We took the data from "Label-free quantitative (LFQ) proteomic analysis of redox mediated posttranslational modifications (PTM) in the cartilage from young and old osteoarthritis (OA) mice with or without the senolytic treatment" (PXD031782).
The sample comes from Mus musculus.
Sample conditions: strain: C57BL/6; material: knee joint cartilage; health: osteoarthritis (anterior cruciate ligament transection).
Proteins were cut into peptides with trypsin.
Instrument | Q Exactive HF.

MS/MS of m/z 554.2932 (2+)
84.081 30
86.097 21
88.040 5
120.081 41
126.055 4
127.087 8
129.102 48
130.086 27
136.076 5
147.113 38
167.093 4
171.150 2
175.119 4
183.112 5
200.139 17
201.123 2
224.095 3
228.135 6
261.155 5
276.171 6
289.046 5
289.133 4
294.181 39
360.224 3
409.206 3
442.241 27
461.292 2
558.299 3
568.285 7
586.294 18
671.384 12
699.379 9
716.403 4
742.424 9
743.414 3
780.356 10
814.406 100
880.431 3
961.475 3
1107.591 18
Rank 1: (+57.02)-RIDGSLDFK - 65%
Observed mass: 1106.572 Da
Annotation: y1 = 147.113, y2 = 294.181, y3 = 409.206, b3 = 442.241, b5 = 586.294, b6 = 699.379, b7 = 814.406, b8 = 961.475, y1-H2O = 129.102, y1-NH3 = 130.086, y2-H2O = 276.171, b5-H2O = 568.285, a5 = 558.299, a6 = 671.384, int SL-H2O = 183.112, int SL = 201.123, immonium K-NH3 = 84.081, immonium L/I = 86.097, immonium D = 88.040, immonium F = 120.081